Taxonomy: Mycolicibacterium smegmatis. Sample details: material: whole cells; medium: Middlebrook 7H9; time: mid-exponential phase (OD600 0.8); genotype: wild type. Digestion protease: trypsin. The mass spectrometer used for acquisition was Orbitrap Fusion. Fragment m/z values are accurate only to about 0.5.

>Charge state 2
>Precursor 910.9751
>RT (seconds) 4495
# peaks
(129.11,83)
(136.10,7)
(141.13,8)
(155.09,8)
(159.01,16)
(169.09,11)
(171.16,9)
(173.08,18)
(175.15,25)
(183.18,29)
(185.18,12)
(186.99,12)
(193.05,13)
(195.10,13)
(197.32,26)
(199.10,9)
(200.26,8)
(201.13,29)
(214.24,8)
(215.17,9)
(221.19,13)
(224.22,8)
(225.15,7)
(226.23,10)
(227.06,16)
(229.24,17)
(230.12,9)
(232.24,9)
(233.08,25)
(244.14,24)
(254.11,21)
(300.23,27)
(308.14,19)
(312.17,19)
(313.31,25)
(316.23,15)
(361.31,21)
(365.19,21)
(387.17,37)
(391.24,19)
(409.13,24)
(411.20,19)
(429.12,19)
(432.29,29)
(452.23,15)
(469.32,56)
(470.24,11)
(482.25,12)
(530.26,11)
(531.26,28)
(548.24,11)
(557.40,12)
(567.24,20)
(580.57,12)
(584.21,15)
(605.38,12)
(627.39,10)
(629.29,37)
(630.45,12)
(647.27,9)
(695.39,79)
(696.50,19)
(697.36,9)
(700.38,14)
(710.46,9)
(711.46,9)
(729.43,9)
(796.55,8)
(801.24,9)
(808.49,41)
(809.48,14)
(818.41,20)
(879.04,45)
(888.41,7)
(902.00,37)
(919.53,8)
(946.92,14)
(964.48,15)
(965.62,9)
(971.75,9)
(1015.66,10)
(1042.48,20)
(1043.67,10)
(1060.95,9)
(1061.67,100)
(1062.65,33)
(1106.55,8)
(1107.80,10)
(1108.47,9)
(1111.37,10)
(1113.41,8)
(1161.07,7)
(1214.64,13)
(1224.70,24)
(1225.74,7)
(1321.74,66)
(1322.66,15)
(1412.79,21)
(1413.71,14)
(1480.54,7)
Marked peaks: 244.14 = y2+ +PK, 469.32 = y5+ +GPA, 695.39 = y7+ +PE, 808.49 = y8+ +L, 964.48 = y10+ +GV, 1061.67 = y11+ +P, 1224.70 = y12+ +Y, 1321.74 = y13+ +P, 201.13 = b2+ +EA, 429.12 = b4+ +LD, 129.11 = y1-H2O+, 226.23 = y2-H2O+, 183.18 = b2-H2O+, 411.20 = b4-H2O+, 482.25 = b5-H2O+, 173.08 = a2+, 902.00 = parent-H2O++, 136.10 = immonium Y, 470.24 = y5+ 13C, 696.50 = y7+ 13C, 809.48 = y8+ 13C, 965.62 = y10+ 13C, 1062.65 = y11+ 13C, 1225.74 = y12+ 13C, 1322.66 = y13+ 13C
Likeliest peptide: EALDAPYPGVLPEGPAPK
Chance of being right: 0.99
Other contenders: nothing close
Bonds covered: 10 of 17
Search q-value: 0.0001
Source protein: Ribonuclease PH (rph, A0R1W8)
Position in protein: 237-254
Species: Mycolicibacterium smegmatis
Precursor neutral mass: 1819.936 Da
Residues whose order the peaks leave open: E1-A2, L3-D4, G9-V10, P12-E13, G14-A16, P17-K18